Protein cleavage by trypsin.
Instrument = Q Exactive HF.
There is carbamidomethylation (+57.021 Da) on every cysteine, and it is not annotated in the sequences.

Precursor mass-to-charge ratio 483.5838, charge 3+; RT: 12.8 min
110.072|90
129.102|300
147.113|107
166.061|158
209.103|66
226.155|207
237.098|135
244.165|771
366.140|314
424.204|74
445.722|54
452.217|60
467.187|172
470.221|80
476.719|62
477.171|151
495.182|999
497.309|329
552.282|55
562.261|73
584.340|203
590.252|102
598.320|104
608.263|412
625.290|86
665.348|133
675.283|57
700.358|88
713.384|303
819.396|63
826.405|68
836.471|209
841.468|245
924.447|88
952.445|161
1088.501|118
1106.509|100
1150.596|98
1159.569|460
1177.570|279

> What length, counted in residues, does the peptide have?
It has 13 residues.

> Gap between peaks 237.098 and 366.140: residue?
A gap of 129.042 fits glutamate (E), residue mass 129.043.

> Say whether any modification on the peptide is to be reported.
Reportable modification: yes; formylation on the N-terminus.

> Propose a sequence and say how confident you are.
1) [+27.9949]-HAEELKESPGVPK (prob. 90%)

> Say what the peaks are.
ion	m/z
H immonium	110.072
y1-H2O	129.102
y1	147.113
b1	166.061
a2	209.103
y2-H2O	226.155
b2	237.098
y2	244.165
b3	366.140
b7-H2O++	424.204
a4	467.187
b8++	476.719
b4-H2O	477.171
b4	495.182
y5	497.309
y6	584.340
b5-H2O	590.252
y11-NH3++	598.320
b5	608.263
y7	713.384
y8	841.468
a8	924.447
b8	952.445
b10-H2O	1088.501
b10	1106.509

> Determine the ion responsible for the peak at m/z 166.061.
The ion b1 accounts for m/z 166.061: the first residue (H), charge 1+.

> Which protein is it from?
Biotin carboxylase (CHLRE_08g359350v5, A0A2K3DGE7), residues 485 to 497.